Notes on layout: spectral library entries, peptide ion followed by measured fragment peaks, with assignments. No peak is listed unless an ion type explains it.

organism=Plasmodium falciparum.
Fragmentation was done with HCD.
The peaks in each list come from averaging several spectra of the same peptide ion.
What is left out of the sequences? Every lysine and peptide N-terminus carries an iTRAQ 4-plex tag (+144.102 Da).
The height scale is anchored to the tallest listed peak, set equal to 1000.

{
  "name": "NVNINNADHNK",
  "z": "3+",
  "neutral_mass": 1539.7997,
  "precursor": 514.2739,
  "msms": [
  {"mass": 110.072, "rel": 754, "ion": "immonium H"},
  {"mass": 145.109, "rel": 315, "ion": "cleaved tag"},
  {"mass": 186.125, "rel": 132, "ion": "int. VN-28"},
  {"mass": 200.141, "rel": 127, "ion": "int. NI-28"},
  {"mass": 214.120, "rel": 142, "ion": "int. VN"},
  {"mass": 228.136, "rel": 126, "ion": "int. NI"},
  {"mass": 229.094, "rel": 202, "ion": "int. NN"},
  {"mass": 253.095, "rel": 93, "ion": "int. DH"},
  {"mass": 259.154, "rel": 266, "ion": "b1"},
  {"mass": 271.664, "rel": 379, "ion": "y3^2"},
  {"mass": 291.217, "rel": 1000, "ion": "y1"},
  {"mass": 329.178, "rel": 100, "ion": "y4^2"},
  {"mass": 358.223, "rel": 155, "ion": "b2"},
  {"mass": 388.234, "rel": 182, "ion": "y2-17"},
  {"mass": 405.260, "rel": 745, "ion": "y2"},
  {"mass": 472.267, "rel": 624, "ion": "b3"},
  {"mass": 508.273, "rel": 102, "ion": "p-18^3"},
  {"mass": 508.602, "rel": 249, "ion": "p-17^3"},
  {"mass": 542.320, "rel": 389, "ion": "y3"},
  {"mass": 557.358, "rel": 91, "ion": "a4"},
  {"mass": 585.352, "rel": 300, "ion": "b4"},
  {"mass": 657.349, "rel": 174, "ion": "y4"},
  {"mass": 699.400, "rel": 187, "ion": "b5"},
  {"mass": 728.388, "rel": 83, "ion": "y5"},
  {"mass": 813.440, "rel": 74, "ion": "b6"}
]
}
Match confidence: 99%

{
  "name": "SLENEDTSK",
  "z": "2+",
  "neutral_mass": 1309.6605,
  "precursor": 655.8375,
  "msms": [
  {"mass": 145.107, "rel": 273, "ion": "cleaved tag"},
  {"mass": 291.215, "rel": 518, "ion": "y1"},
  {"mass": 378.247, "rel": 317, "ion": "y2"},
  {"mass": 474.268, "rel": 379, "ion": "b3"},
  {"mass": 479.295, "rel": 1000, "ion": "y3"},
  {"mass": 588.312, "rel": 233, "ion": "b4"},
  {"mass": 594.322, "rel": 421, "ion": "y4"},
  {"mass": 646.832, "rel": 420, "ion": "p-18^2"},
  {"mass": 647.329, "rel": 552, "ion": "p-17^2"},
  {"mass": 717.354, "rel": 234, "ion": "b5"},
  {"mass": 723.363, "rel": 152, "ion": "y5"},
  {"mass": 832.380, "rel": 360, "ion": "b6"},
  {"mass": 837.405, "rel": 320, "ion": "y6"},
  {"mass": 966.457, "rel": 127, "ion": "y7"},
  {"mass": 1079.534, "rel": 86, "ion": "y8"}
]
}
Match confidence: 99%

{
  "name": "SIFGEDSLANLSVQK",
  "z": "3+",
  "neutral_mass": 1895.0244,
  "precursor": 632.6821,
  "msms": [
  {"mass": 145.108, "rel": 139, "ion": "cleaved tag"},
  {"mass": 159.113, "rel": 71, "ion": "int. SV-28"},
  {"mass": 173.129, "rel": 65, "ion": "int. SL-28"},
  {"mass": 183.113, "rel": 47, "ion": "int. SL-18"},
  {"mass": 186.088, "rel": 105, "ion": "int. AN"},
  {"mass": 187.071, "rel": 48, "ion": "int. GE"},
  {"mass": 187.108, "rel": 70, "ion": "int. SV"},
  {"mass": 200.140, "rel": 121, "ion": "int. NL-28"},
  {"mass": 201.124, "rel": 65, "ion": "int. SL"},
  {"mass": 228.135, "rel": 100, "ion": "int. NL"},
  {"mass": 232.141, "rel": 102, "ion": "b1"},
  {"mass": 259.675, "rel": 45, "ion": "y3^2"},
  {"mass": 291.216, "rel": 577, "ion": "y1"},
  {"mass": 299.172, "rel": 53, "ion": "int. LAN"},
  {"mass": 401.265, "rel": 207, "ion": "y2-18"},
  {"mass": 402.247, "rel": 376, "ion": "y2-17"},
  {"mass": 419.275, "rel": 449, "ion": "y2"},
  {"mass": 464.299, "rel": 63, "ion": "a3"},
  {"mass": 492.295, "rel": 282, "ion": "b3"},
  {"mass": 518.343, "rel": 440, "ion": "y3"},
  {"mass": 549.316, "rel": 127, "ion": "b4"},
  {"mass": 588.349, "rel": 49, "ion": "y4-17"},
  {"mass": 605.375, "rel": 1000, "ion": "y4"},
  {"mass": 678.359, "rel": 289, "ion": "b5"},
  {"mass": 718.461, "rel": 196, "ion": "y5"},
  {"mass": 815.481, "rel": 79, "ion": "y6-17"},
  {"mass": 832.503, "rel": 308, "ion": "y6"},
  {"mass": 852.423, "rel": 60, "ion": "a7"},
  {"mass": 862.407, "rel": 600, "ion": "b7-18"},
  {"mass": 880.419, "rel": 794, "ion": "b7"},
  {"mass": 886.514, "rel": 69, "ion": "y7-17"},
  {"mass": 903.542, "rel": 117, "ion": "y7"},
  {"mass": 975.490, "rel": 203, "ion": "b8-18"},
  {"mass": 993.505, "rel": 163, "ion": "b8"},
  {"mass": 1064.539, "rel": 182, "ion": "b9"},
  {"mass": 1178.582, "rel": 137, "ion": "b10"}
]
}
Match confidence: 99%